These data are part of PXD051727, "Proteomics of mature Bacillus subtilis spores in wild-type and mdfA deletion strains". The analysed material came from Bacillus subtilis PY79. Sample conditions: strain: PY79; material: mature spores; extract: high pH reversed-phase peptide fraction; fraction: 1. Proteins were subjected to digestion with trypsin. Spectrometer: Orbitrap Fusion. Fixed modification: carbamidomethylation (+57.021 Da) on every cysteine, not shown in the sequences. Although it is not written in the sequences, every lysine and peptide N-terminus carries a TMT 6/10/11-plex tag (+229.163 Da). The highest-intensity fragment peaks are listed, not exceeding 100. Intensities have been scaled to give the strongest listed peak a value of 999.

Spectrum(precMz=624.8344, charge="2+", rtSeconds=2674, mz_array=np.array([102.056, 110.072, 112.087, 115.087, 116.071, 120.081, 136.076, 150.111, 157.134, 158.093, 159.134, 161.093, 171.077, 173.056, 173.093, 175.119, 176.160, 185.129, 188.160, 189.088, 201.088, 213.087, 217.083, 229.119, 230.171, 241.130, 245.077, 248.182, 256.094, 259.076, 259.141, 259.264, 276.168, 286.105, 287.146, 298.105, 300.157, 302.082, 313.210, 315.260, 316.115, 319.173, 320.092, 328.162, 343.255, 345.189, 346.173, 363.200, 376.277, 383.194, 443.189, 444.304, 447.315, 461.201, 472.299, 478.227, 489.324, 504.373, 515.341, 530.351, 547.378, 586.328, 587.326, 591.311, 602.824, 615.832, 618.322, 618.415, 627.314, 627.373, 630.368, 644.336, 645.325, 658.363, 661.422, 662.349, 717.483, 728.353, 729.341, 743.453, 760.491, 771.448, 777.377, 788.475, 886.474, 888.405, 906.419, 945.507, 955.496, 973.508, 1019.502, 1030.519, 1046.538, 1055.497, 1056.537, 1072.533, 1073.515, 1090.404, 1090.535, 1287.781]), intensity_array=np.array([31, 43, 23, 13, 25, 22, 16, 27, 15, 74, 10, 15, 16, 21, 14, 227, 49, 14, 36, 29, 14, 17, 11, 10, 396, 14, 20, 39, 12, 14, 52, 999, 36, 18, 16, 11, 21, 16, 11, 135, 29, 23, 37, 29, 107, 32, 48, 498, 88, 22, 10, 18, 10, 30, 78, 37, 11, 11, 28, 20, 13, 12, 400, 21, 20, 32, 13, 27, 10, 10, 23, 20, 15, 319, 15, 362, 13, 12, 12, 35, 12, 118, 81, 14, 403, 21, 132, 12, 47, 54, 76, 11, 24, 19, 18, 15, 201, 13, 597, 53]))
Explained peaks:
175.119 y1 +R
276.168 y2 +T
363.200 y3 +S
478.227 y4 +N(+0.98)
591.311 y5 +L
662.349 y6 +A
777.377 y7 +D
906.419 y8 +E
343.255 b1 +I
472.299 b2 +E
587.326 b3 +D
658.363 b4 +A
771.448 b5 +L
886.474 b6 +N(+0.98)
973.508 b7 +S
158.093 y1-17
259.141 y2-17
345.189 y3-18
346.173 y3-17
461.201 y4-17
644.336 y6-18
645.325 y6-17
888.405 y8-18
955.496 b7-18
1056.537 b8-18
315.260 a1
444.304 a2
630.368 a4
743.453 a5
945.507 a7
615.832 precursor-18(2+)
157.134 internal-AL-28
161.093 internal-ST-28
171.077 internal-ST-18
185.129 internal-AL
189.088 internal-ST
217.083 internal-ED-28
229.119 internal-LN(+0.98)
245.077 internal-ED
298.105 internal-EDA-18
300.157 internal-DAL
316.115 internal-EDA
102.056 imm. E
112.087 imm. R-17
230.171 intact tag
Proposed sequence: IEDALN(+0.98)STR
Probability correct: 0.99
Molecular formula: C49[13C]4H90N13[15N]O20
Precursor mass error: -1.4 ppm
Intensity explained: 58%
Bond coverage: 8 of 8
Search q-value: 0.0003
Protein: Chaperonin GroEL (groEL, P28598)
Position in protein: 394-402
Neutral mass: 1247.654 Da
Residues the ladder does not order: none